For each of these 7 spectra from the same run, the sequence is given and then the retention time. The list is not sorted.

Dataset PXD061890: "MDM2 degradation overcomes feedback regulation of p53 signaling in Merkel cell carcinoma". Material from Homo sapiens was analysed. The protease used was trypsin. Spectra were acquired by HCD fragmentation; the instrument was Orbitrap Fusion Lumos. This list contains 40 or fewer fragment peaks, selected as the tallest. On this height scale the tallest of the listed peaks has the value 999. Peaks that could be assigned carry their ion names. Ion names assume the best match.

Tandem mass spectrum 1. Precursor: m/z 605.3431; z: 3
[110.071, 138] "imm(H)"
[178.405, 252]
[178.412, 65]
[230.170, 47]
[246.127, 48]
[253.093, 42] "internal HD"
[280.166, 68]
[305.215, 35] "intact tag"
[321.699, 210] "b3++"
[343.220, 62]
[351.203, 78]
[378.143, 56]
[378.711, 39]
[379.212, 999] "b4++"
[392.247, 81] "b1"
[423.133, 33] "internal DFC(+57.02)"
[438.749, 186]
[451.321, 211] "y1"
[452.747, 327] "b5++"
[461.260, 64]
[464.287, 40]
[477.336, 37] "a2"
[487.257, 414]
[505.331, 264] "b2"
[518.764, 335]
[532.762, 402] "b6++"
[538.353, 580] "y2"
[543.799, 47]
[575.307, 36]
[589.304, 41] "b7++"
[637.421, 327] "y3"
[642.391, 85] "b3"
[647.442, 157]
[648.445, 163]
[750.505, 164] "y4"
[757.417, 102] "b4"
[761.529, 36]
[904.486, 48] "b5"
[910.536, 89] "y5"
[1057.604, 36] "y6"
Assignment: (+304.21)-SIHDFC(+57.02)LVSK(+304.21)
Match confidence: 0.99
RT: 43.8 min

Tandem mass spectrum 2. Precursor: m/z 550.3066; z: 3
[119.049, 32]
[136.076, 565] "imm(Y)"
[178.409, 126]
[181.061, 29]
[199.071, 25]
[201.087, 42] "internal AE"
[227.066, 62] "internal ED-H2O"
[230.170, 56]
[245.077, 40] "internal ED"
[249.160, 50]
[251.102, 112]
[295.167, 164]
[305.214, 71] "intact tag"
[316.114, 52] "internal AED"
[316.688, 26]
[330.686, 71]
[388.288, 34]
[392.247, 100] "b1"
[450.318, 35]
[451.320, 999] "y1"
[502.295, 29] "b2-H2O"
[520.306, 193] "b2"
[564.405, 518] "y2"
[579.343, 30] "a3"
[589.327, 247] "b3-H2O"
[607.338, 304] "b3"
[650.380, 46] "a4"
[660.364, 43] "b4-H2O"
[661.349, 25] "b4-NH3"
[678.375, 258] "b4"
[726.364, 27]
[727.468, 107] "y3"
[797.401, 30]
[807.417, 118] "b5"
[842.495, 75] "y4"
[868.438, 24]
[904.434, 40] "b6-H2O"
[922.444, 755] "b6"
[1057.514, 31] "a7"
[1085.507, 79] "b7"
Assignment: (+304.21)-SQSAEDYLK(+304.21)
Match confidence: 0.99
RT: 24.3 min

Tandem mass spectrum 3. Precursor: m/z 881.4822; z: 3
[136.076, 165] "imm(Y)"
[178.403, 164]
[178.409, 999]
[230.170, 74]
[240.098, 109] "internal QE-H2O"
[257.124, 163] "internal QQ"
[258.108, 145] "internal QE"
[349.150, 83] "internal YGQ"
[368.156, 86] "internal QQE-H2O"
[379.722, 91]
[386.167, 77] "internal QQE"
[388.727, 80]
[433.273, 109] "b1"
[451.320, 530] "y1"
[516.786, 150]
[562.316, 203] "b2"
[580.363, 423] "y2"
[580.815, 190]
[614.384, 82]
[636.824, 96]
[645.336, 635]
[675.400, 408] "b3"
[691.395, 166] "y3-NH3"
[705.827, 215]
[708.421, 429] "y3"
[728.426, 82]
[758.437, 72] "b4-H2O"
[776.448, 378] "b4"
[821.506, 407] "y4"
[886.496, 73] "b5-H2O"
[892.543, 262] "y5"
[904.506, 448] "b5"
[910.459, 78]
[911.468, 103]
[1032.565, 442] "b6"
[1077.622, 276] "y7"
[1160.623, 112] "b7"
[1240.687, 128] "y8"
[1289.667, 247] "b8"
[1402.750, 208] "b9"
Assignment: (+304.21)-QELTQQQELYGQALQEK(+304.21)
Match confidence: 0.99
RT: 44.5 min

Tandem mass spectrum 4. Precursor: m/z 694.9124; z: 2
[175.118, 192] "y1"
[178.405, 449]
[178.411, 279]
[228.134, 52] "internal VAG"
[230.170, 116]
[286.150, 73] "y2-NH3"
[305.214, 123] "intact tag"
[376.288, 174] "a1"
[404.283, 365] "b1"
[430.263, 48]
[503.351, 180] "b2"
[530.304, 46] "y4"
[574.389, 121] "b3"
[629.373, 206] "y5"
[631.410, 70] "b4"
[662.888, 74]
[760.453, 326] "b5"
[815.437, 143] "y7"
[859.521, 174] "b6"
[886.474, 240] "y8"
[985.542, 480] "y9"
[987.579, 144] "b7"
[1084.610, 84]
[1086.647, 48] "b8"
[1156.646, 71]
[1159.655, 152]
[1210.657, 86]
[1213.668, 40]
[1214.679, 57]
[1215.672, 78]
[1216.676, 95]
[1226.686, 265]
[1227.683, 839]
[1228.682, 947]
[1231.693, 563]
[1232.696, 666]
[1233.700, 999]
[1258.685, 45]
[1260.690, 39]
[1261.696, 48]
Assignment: (+304.21)-VVAGEVQVQR
Match confidence: 0.99
RT: 19.0 min

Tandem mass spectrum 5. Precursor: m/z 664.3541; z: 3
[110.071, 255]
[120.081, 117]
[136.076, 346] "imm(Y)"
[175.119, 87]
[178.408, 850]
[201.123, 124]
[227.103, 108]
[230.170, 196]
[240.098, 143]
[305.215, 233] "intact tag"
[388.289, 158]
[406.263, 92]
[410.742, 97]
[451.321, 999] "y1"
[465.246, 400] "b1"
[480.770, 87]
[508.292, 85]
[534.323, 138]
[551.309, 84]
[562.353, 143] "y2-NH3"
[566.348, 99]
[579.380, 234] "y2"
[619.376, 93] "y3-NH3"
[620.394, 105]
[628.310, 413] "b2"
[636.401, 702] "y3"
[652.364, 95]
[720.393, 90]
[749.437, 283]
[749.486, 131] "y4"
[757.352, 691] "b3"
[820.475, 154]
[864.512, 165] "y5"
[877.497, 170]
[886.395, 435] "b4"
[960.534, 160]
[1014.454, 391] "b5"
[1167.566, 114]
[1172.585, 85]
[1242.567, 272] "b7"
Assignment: (+304.21)-C(+57.02)YEEQLDLGQK(+304.21)
Match confidence: 0.99
RT: 37.8 min

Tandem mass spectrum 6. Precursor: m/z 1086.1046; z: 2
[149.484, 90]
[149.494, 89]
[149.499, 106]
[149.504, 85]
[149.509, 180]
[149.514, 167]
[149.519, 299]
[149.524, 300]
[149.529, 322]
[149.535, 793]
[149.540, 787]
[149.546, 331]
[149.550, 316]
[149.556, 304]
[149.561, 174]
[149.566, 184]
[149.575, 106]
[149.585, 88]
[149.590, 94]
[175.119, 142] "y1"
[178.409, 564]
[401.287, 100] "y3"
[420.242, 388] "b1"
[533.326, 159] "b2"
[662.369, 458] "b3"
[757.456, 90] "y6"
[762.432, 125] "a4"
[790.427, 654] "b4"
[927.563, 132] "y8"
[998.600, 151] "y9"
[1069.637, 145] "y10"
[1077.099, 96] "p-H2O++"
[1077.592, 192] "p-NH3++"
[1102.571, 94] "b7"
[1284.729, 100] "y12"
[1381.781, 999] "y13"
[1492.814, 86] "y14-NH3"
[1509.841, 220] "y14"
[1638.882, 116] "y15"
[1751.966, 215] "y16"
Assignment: (+304.21)-DLEQPSQAAGINLEIIR
Match confidence: 0.99
RT: 66.3 min

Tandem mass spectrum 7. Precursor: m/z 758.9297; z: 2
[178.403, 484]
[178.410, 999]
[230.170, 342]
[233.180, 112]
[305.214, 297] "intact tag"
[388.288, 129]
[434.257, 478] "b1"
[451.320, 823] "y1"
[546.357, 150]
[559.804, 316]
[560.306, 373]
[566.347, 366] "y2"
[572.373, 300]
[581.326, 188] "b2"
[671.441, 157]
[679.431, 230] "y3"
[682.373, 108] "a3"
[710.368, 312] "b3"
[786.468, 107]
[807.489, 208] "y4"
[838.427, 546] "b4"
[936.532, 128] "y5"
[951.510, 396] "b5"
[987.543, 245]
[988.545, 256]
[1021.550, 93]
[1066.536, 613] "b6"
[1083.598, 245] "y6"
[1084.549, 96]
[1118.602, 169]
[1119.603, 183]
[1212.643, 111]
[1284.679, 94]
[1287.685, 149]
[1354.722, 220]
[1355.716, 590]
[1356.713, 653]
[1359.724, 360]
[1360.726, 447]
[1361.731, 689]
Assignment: (+304.21)-EFEQIDK(+304.21)
Match confidence: 0.99
Probable co-eluting peptide: (+304.21)-PGLVDSNPAPPESQEK(+304.21), 3+, precursor 758.42. Ions: 572.373 b3; 671.441 b4; 786.468 b5; 987.543 b7; 1021.550 y6; 1118.602 y7
RT: 29.9 min